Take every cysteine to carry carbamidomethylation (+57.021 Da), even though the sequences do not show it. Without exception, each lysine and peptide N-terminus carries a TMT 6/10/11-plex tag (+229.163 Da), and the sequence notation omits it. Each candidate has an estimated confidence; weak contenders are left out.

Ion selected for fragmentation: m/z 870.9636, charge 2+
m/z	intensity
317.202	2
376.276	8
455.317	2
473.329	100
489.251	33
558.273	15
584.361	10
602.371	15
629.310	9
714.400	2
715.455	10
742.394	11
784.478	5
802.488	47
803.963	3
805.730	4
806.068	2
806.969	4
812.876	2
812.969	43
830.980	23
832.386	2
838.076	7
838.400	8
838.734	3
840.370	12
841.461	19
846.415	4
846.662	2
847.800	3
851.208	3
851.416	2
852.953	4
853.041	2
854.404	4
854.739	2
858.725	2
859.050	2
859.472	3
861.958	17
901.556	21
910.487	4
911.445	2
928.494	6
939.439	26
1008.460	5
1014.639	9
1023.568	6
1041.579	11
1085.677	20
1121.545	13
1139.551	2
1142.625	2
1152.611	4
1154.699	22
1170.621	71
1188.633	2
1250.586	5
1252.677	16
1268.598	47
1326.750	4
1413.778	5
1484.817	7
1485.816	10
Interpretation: SGDS[+79.9663]ALVSLEPK
Reliability: 0.99
Elemental formula: C67[13C]8H128N15[15N]2O27P
Precursor mass error: +0.8 ppm
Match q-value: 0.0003
From protein: Elongation factor 1-alpha (PF3D7_1357000, Q8I0P6)
Precursor neutral mass: 1739.913 Da
Residues the ladder does not order: G2-D3
Peak identities: 376.276 [y1]; 473.329 [y2]; 602.371 [y3]; 715.455 [y4]; 802.488 [y5]; 901.556 [y6]; 1014.639 [y7]; 1085.677 [y8]; 1252.677 [y9]; 317.202 [b1]; 489.251 [b3]; 840.370 [b6]; 939.439 [b7]; 1139.551 [b9]; 1268.598 [b10]; 455.317 [y2-18]; 584.361 [y3-18]; 784.478 [y5-18]; 1154.699 [y9-98]; 1326.750 [y11-98]; 558.273 [b4-98]; 629.310 [b5-98]; 742.394 [b6-98]; 841.461 [b7-98]; 928.494 [b8-98]; 1008.460 [b8-18]; 1041.579 [b9-98]; 1121.545 [b9-18]; 1170.621 [b10-98]; 1250.586 [b10-18]; 911.445 [a7]; 861.958 [precursor-18^2+]

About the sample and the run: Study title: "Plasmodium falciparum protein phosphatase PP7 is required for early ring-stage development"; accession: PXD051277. The material is from Plasmodium falciparum 3D7. The sample: strain: 3D7 DiCre PP7-HA:loxP; material: schizonts (saponin-lysed parasite pellet); medium: RPMI 1640 with Albumax II in human erythrocytes; extract: SMOAC phosphopeptide enrichment, basic reversed-phase fractionation; tmt channels: vehicle (DMSO) vs rapamycin-induced PP7 disruption, 5 each; fraction: fraction 4. The enzyme used for digestion was trypsin. Fragmentation by CID; spectra measured on Orbitrap Eclipse.